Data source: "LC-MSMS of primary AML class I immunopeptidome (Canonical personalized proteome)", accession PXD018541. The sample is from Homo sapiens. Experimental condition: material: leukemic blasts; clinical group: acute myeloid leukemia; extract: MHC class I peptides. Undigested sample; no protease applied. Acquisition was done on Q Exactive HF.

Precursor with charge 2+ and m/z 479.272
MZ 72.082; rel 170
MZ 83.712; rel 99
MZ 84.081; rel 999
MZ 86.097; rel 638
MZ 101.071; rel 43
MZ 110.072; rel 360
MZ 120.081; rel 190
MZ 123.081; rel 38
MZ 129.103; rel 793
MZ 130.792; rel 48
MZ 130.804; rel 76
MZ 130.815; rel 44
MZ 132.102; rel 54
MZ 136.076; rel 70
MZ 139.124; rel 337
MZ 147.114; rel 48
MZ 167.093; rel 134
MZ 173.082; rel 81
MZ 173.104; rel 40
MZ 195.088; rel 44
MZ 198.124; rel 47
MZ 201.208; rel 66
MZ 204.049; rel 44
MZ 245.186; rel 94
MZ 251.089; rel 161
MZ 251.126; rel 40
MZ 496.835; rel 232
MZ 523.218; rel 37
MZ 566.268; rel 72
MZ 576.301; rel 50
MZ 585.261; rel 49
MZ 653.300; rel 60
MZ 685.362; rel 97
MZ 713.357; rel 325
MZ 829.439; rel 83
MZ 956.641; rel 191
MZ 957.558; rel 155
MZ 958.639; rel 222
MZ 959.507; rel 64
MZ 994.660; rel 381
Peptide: KSTTTGHLI
Assignment confidence: confident, 99%
Formula: C41H72N12O14 | Calculated monoisotopic mass: 956.5291 Da | Intensity explained: 41% | Bonds covered: 4 of 8 | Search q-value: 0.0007 | Precursor neutral mass: 956.529 Da | Stretches of unproven order: S2-G6
Assigned peaks:
MZ 72.082; rel 170; ion ?
MZ 83.712; rel 99; ion ?
MZ 84.081; rel 999; ion immonium K-NH3
MZ 86.097; rel 638; ion immonium L/I
MZ 101.071; rel 43; ion ?
MZ 110.072; rel 360; ion immonium H
MZ 120.081; rel 190; ion ?
MZ 123.081; rel 38; ion ?
MZ 129.103; rel 793; ion ?
MZ 130.792; rel 48; ion ?
MZ 130.804; rel 76; ion ?
MZ 130.815; rel 44; ion ?
MZ 132.102; rel 54; ion y1
MZ 136.076; rel 70; ion ?
MZ 139.124; rel 337; ion ?
MZ 147.114; rel 48; ion ?
MZ 167.093; rel 134; ion ?
MZ 173.082; rel 81; ion ?
MZ 173.104; rel 40; ion ?
MZ 195.088; rel 44; ion ?
MZ 198.124; rel 47; ion b2-H2O
MZ 201.208; rel 66; ion ?
MZ 204.049; rel 44; ion ?
MZ 245.186; rel 94; ion y2
MZ 251.089; rel 161; ion ?
MZ 251.126; rel 40; ion ?
MZ 496.835; rel 232; ion ?
MZ 523.218; rel 37; ion ?
MZ 566.268; rel 72; ion ?
MZ 576.301; rel 50; ion b6
MZ 585.261; rel 49; ion ?
MZ 653.300; rel 60; ion ?
MZ 685.362; rel 97; ion a7
MZ 713.357; rel 325; ion b7
MZ 829.439; rel 83; ion y8
MZ 956.641; rel 191; ion ?
MZ 957.558; rel 155; ion ?
MZ 958.639; rel 222; ion ?
MZ 959.507; rel 64; ion ?
MZ 994.660; rel 381; ion ?